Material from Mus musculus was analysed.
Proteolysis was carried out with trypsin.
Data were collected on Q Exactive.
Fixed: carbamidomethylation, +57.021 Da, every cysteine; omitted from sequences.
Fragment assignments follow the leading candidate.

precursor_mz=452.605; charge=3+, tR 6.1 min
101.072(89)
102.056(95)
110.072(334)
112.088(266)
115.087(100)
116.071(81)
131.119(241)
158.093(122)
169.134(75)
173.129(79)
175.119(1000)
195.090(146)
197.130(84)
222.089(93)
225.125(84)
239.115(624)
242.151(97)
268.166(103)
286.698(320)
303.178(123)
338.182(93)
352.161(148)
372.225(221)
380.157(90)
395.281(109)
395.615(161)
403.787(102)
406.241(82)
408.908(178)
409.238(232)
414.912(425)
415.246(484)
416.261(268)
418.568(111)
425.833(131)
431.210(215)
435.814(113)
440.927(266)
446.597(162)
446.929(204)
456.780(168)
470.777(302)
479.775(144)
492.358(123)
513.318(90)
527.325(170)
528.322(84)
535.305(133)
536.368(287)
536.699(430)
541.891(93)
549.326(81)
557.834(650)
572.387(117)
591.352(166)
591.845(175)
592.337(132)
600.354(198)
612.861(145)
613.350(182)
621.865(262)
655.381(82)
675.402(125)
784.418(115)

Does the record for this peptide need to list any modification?
Yes. Modification entry: dimethylation on K3 and dimethylation on K7.

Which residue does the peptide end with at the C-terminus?
Arginine, i.e. R.

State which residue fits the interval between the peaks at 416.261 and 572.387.
A difference of 156.126 is observed; it matches lysine (K) with dimethylation, residue mass 156.126.

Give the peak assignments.
175.12	y1
557.83	y8^2+
415.25	y6^2+
414.91	y9^3+
286.70	y4^2+
470.78	b7^2+
416.26	y3
112.09	imm R-NH3
621.87	y9^2+
372.23	y8^3+
446.93	precursor-NH3^3+
613.35	y9-NH3^2+
527.33	b4
591.35	b9^2+
446.60	precursor-H2O^3+
612.86	y9-H2O^2+
479.78	y7^2+
303.18	y2
158.09	y1-NH3
572.39	y4
784.42	b6
242.15	b2
102.06	imm E
101.07	imm Q
225.13	b2-NH3
655.38	b5
406.24	y6-H2O^2+
549.33	y8-NH3^2+

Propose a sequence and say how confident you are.
LQK[Dimethyl]EQEK[Dimethyl]LQR
Confidence: 90%